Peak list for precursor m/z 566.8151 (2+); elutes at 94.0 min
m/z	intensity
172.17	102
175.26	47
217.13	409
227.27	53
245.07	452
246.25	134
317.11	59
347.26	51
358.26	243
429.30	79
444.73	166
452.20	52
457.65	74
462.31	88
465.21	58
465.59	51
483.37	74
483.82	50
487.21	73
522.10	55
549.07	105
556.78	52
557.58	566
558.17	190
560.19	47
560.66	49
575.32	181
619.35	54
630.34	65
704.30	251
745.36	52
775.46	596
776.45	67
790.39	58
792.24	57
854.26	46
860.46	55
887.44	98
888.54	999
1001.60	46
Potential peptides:
- MLLAEIDSLK, probability 99%
Calculated mass: 1131.6209 Da
Error: -4.7 ppm
Matched intensity: 71%
Cleavages seen: 7 of 9
From protein: Cilia- and flagella-associated protein 206 (AB1Y20_001797, A0AB34KDG3)
Protein positions: 289-298
Organism: Prymnesium parvum
Residues the ladder does not order: S8-K10
Peak identities: 217.13: a2, 227.27: b2-H2O, 245.07: b2, 347.26: y3, 358.26: b3, 429.30: b4, 444.73: y8++, 462.31: y4, 557.58: prec-H2O++, 575.32: y5, 704.30: y6, 775.46: y7, 776.45: y7 13C, 888.54: y8, 1001.60: y9

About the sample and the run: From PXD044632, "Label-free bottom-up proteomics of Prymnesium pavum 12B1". The sample material stems from Prymnesium parvum. Recorded for this sample: strain: 12B1; material: lyophilized cell pellet; extract: tryptic peptides (urea/SDS lysate). Proteins were proteolysed with trypsin. Setup: Orbitrap Fusion, CID. MS2 resolution: low (0.5 m/z tolerance).